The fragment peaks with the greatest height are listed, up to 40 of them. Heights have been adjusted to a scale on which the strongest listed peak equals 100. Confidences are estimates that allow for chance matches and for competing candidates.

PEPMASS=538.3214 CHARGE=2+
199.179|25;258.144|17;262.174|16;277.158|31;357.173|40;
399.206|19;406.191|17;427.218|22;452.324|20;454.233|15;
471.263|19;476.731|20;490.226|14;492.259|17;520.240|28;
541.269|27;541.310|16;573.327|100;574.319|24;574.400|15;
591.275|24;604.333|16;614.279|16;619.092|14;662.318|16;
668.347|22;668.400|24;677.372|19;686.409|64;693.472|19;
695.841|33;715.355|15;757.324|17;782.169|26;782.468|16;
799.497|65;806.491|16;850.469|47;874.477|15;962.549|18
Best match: LYLLPSIEK 99%
PTMs: none
Chemical formula: C52H86N10O14
Bonds covered: 4 of 8
Measured neutral mass: 1074.628 Da
Explained peaks:
199.179|25 (unassigned);258.144|17 (y2-H2O);262.174|16 (unassigned);277.158|31 (b2);357.173|40 (unassigned);
399.206|19 (unassigned);406.191|17 (unassigned);427.218|22 (int PSIE);452.324|20 (unassigned);454.233|15 (unassigned);
471.263|19 (unassigned);476.731|20 (unassigned);490.226|14 (unassigned);492.259|17 (unassigned);520.240|28 (unassigned);
541.269|27 (unassigned);541.310|16 (unassigned);573.327|100 (y5);574.319|24 (unassigned);574.400|15 (unassigned);
591.275|24 (unassigned);604.333|16 (unassigned);614.279|16 (unassigned);619.092|14 (unassigned);662.318|16 (unassigned);
668.347|22 (unassigned);668.400|24 (y6-H2O);677.372|19 (unassigned);686.409|64 (y6);693.472|19 (unassigned);
695.841|33 (unassigned);715.355|15 (unassigned);757.324|17 (unassigned);782.169|26 (unassigned);782.468|16 (b7-H2O);
799.497|65 (y7);806.491|16 (unassigned);850.469|47 (unassigned);874.477|15 (unassigned);962.549|18 (y8)

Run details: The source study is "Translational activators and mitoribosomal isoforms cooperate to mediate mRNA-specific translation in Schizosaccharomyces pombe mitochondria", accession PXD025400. Organism(s): Schizosaccharomyces pombe 927. Sample conditions: material: mitochondria; extract: anti-cMyc immunoprecipitate. Protein cleavage by trypsin. Spectra from timsTOF Pro.